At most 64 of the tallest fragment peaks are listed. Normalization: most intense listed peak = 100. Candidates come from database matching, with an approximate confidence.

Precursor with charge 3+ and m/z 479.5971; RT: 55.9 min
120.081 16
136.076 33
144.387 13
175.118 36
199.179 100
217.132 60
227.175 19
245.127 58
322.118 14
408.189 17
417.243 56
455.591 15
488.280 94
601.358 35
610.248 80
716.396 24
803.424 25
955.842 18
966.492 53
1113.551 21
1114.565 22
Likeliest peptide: IIPFYSDLALER
Chance of being right: 99%
Elemental formula: C68H105N15O19
Error: -1.1 ppm
Share of listed intensity explained: 93%
Cleavages seen: 9 of 11
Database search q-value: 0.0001
From protein: Eukaryotic translation initiation factor 3 subunit A (egl-45, P34339)
Position in protein: 463-474
Organism: Caenorhabditis elegans
Observed mass: 1435.769 Da
Order not fixed by the main ion series: L10-E11
Peak labels: 120.081: immonium F; 136.076: immonium Y; 175.118: y1+; 199.179: a2+; 217.132: PF-CO internal; 227.175: b2+; 245.127: PF internal; 408.189: PFY internal; 417.243: y3+; 488.280: y4+; 601.358: y5+; 610.248: PFYSD internal; 716.396: y6+; 803.424: y7+; 966.492: y8+; 1113.551: y9+; 1114.565: y9+ isotope

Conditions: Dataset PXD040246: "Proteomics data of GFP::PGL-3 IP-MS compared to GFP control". Species of origin: Caenorhabditis elegans. Sample details: material: embryos; treatment: heat stress (26 °C); extract: GFP-Trap immunoprecipitation. Enzymatic digestion was performed using trypsin. The spectra come from Orbitrap Exploris 480, and fragmentation was by HCD.